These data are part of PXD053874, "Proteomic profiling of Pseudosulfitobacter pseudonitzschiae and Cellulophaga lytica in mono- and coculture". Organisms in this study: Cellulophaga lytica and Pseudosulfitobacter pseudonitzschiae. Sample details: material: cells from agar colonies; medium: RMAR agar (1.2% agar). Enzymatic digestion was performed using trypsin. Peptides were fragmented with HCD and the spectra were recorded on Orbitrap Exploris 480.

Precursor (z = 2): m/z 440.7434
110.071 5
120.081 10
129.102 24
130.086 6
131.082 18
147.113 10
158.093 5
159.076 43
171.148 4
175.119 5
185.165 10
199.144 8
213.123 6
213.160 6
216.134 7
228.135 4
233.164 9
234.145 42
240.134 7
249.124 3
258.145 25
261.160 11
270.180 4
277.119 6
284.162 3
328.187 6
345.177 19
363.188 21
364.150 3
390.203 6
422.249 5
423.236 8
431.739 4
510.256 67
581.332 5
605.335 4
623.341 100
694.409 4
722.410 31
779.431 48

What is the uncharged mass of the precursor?
879.472 Da, i.e. (m/z − 1.00728) × 2.

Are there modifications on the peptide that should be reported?
No, nothing to report.

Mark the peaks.
imm F 120.081; y1-H2O 129.102; y1-NH3 130.086; a2 131.082; y1 147.113; b2 159.076; internal VL-CO 185.165; internal VL 213.160; y2-H2O 216.134; internal LF-CO 233.164; y2 234.145; b3-H2O 240.134; internal FE-CO 249.124; b3 258.145; internal LF 261.160; internal GVL 270.180; internal FE 277.119; y3-H2O 345.177; y3 363.188; internal FES 364.150; internal LFE 390.203; parent-H2O++ 431.739; y4 510.256; y5-H2O 605.335; y5 623.341; y6 722.410; y7 779.431

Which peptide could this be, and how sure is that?
TGVLFESK (99%)

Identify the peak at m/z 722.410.
At m/z 722.410: y6, corresponding to the last 6 residues (VLFESK), charge 1+.

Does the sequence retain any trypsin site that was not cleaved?
Missed sites: 0.

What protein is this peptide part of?
DNA polymerase III subunit delta (Celly_2777, F0RB17, Cellulophaga lytica), residues 130 to 137.

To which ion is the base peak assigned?
The peak at m/z 623.341 belongs to y5, i.e. the last 5 residues (LFESK), charge 1+.